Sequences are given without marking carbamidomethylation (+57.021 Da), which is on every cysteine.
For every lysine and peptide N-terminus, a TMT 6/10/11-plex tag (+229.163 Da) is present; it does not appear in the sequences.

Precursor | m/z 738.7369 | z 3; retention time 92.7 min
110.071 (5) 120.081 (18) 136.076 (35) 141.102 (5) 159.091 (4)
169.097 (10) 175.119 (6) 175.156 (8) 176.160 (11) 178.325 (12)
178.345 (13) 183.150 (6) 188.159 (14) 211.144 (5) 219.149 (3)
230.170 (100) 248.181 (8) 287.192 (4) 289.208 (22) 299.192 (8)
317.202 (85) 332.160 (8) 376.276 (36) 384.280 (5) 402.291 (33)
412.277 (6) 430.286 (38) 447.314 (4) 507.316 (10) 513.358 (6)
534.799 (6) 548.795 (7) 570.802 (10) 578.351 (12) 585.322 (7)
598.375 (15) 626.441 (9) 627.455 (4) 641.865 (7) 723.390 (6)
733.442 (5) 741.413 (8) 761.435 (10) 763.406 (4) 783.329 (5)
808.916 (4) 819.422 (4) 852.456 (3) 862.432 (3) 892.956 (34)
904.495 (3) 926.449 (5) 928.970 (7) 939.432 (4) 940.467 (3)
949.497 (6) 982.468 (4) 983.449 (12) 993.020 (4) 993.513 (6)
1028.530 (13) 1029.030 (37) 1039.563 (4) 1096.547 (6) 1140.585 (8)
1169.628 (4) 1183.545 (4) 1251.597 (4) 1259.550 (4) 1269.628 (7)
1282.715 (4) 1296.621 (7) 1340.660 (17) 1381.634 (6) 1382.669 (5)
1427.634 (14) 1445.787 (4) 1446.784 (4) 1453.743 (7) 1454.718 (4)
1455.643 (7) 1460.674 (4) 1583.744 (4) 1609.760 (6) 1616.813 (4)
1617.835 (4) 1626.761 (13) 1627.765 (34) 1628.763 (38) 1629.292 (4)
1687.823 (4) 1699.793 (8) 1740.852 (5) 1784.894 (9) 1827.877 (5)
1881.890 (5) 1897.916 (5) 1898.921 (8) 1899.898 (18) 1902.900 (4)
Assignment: no reliable match
Measured neutral mass: 2213.189 Da

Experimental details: The sample was obtained from Homo sapiens. The enzyme used for digestion was trypsin. The peptide ions were fragmented by HCD; the mass spectrometer was TripleTOF 5600.